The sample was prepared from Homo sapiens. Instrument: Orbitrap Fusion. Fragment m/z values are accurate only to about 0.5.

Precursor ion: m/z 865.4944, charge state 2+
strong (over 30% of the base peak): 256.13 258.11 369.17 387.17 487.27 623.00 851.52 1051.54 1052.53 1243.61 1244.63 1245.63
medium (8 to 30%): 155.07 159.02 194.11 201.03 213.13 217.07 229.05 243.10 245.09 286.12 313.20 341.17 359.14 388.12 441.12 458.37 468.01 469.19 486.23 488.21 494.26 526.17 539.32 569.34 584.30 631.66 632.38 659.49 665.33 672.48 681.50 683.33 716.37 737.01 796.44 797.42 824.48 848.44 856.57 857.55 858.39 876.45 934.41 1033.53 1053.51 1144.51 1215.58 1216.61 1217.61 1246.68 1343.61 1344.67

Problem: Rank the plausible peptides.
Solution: TGVEVGK(+8)PTHFTVLTK(+8) (prob. 99%)

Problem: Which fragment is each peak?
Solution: y1 155.07, y2 256.13, y3 369.17, y5 569.34, y6 716.37, y9 1051.54, y11 1244.63, y11²⁺ 623.00, y13²⁺ 737.01, b2 159.02, b3 258.11, b4 387.17, b5 486.23, b13²⁺ 681.50, y9-H2O 1033.53, b11-NH3 1144.51, a4 359.14, y9²⁺ or b6-NH3 526.17, y12²⁺ or b13-H2O²⁺ 672.48, y12 or b13-H2O 1343.61, precursor-H2O²⁺ 856.57, b4+i 388.12, y9+i 1052.53, y11+i 1245.63

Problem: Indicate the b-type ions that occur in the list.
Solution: b2, b3, b4, b5 and b13.

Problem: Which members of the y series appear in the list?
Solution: y1, y2, y3, y5, y6, y9, y11 and y13.